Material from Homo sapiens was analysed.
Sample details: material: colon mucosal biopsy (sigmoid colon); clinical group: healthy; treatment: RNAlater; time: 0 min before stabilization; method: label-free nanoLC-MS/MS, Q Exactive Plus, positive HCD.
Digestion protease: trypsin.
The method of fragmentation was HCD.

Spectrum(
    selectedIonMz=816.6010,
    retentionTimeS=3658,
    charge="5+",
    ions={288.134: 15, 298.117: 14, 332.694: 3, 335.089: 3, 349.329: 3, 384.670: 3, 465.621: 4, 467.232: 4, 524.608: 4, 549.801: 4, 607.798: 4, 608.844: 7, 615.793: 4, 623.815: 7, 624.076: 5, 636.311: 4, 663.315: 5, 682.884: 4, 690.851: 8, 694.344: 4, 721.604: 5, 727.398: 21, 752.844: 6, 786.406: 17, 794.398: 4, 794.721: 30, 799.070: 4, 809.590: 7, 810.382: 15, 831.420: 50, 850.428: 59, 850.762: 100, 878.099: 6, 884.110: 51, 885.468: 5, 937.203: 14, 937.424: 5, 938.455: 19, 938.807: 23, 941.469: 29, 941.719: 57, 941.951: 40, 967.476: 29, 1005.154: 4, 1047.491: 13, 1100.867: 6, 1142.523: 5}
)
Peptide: EWPQTHQASISYTGPTERPPNEPEETPVQRPSLYR isolated at M+1
Match confidence: probable, 90%
Runners-up: none close
Modified residues: none | Share of listed intensity explained: 51% | Bond coverage: 8 of 34 | Species: Homo sapiens | Order not fixed by the main ion series: E1-I10, T16-E22, P23-E25, T26-R35
What each peak is: 608.84 (y10++); 786.41 (y13++); 524.61 (y13+++); 799.07 (y20+++); 831.42 (y21+++); 850.43 (y22+++); 884.11 (y23+++); 938.46 (y24+++); 967.48 (y25+++); 549.80 (y9-NH3++); 298.12 (b2-H2O+); 288.13 (a2+); 663.32 (int(PQTHQA)); 850.76 (y22+++ M+1)